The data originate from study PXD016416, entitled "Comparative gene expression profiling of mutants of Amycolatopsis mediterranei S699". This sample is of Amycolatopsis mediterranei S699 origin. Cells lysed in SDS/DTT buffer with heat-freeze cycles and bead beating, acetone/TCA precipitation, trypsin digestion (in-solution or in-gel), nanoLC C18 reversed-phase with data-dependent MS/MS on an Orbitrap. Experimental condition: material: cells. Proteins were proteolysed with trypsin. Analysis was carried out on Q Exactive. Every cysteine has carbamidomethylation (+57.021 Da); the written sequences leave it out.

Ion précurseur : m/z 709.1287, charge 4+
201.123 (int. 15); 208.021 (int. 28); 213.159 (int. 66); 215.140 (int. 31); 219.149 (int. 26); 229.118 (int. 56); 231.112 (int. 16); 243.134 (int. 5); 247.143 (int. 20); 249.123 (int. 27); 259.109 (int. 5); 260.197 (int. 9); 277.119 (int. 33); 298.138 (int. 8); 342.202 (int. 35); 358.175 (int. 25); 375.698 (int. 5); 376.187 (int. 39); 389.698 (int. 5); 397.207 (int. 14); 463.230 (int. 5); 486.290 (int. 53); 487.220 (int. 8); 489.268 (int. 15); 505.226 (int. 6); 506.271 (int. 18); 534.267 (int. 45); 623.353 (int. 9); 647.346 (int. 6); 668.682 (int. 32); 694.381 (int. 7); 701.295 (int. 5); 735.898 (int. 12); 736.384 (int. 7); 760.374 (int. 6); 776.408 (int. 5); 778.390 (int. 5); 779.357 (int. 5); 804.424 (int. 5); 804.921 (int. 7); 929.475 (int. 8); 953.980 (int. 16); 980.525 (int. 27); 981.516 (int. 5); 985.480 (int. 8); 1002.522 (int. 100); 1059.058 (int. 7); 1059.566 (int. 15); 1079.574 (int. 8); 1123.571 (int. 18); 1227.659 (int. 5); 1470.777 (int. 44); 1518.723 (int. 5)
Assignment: LVEFVELPAEVHPFFVGTQAHPELK, firm
Mods: none; Molecular formula: C135H201N31O36; Error: +0.2 ppm; Share of listed intensity explained: 85%; Bond coverage: 15 of 24; Protein: CTP synthase (pyrG, A0A9R0P1N3); Protein positions: 462-486
Annotation: y2+ = 260.197; y4+ = 486.290; y5+ = 623.353; y6+ = 694.381; y9+ = 980.525; y10+ = 1079.574; y13+ = 1470.777; y13++ = 735.898; y17++ = 953.980; y18++ = 1002.522; y18+++ = 668.682; y19++ = 1059.058; y20++ = 1123.571; b2+ = 213.159; b3+ = 342.202; b4+ = 489.268; b14++ = 804.424; int VE-CO = 201.123; int EL-CO = 215.140; int FV-CO = 219.149; int VE = 229.118; int EL = 243.134; int FV = 247.143; int EF-CO = 249.123; int EF-H2O = 259.109; int EF = 277.119; int PAE = 298.138; int VEF-H2O = 358.175; int VEF = 376.187; int PAEV = 397.207; int EVHP = 463.230; int EFVE = 505.226; int PAEVH = 534.267; b14++ isotope = 804.921; y19++ isotope = 1059.566